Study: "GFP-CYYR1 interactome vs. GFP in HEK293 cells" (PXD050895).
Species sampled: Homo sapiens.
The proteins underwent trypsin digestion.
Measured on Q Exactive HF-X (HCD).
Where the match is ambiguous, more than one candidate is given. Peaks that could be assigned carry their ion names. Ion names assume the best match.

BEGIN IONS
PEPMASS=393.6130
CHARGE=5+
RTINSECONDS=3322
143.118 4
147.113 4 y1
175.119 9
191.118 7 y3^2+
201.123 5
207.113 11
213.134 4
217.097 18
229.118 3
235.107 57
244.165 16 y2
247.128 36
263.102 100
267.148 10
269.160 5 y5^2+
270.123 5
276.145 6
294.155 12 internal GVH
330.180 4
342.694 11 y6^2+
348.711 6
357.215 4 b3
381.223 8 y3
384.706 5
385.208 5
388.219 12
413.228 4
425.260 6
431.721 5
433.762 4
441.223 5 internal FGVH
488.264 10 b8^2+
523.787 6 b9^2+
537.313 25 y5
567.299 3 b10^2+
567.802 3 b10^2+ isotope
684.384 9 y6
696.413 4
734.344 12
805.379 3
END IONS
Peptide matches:
1) LKDLSRFDASFFGVHPK 99%
Formula: C92H138N24O24
Monoisotopic mass: 1963.0316 Da
Precursor error: -1.5 ppm
From protein: Fatty acid synthase (FASN, P49327)
Taxon: Homo sapiens
Neutral mass: 1963.029 Da
Order not fixed by the main ion series: L1-D3, L4-D8, G13-V14